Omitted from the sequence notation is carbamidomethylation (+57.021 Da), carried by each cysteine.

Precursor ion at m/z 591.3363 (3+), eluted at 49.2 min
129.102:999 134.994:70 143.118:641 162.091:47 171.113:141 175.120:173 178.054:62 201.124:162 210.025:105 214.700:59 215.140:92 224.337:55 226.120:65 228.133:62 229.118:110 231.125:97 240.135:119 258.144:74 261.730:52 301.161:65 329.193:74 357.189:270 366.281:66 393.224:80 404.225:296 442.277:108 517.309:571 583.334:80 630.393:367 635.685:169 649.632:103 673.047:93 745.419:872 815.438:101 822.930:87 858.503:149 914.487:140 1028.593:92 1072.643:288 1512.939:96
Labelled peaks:
m/z 175.120: y1
m/z 404.225: y3
m/z 517.309: y4
m/z 630.393: y5
m/z 745.419: y6
m/z 858.503: y7
m/z 1072.643: y9
m/z 171.113: b2
m/z 228.133: b3
m/z 914.487: b9
m/z 143.118: a2
m/z 201.124: int(ID-CO)
m/z 215.140: int(TL)
m/z 229.118: int(ID)
m/z 240.135: int(EK-H2O)
m/z 258.144: int(EK)
Likeliest peptide: GLGTNEKTLIDILTQR
Confidence: confident
Chemical formula: C76H134N22O26
Precursor mass error: +1.8 ppm
Matched intensity: 58%
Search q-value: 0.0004
Species: Salmo salar
Measured neutral mass: 1770.987 Da

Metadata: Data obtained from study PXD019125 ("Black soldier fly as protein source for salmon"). This sample is of Salmo salar origin. The study tested how diets with graded levels of black soldier fly larvae meal or paste, replacing part of the protein of a fishmeal and plant protein control diet, affect gut health, immune response and the skin mucus proteome of pre-smolt Atlantic salmon. Seven diets (two controls, three larvae meal levels, two larvae paste levels) were fed to triplicate tanks for seven weeks, and skin mucus from three fish per diet was analysed by label-free proteomics. Sample details: material: skin mucus; time: 7 weeks of feeding. The digestion used trypsin. Instrument: Q Exactive (fragmentation by HCD).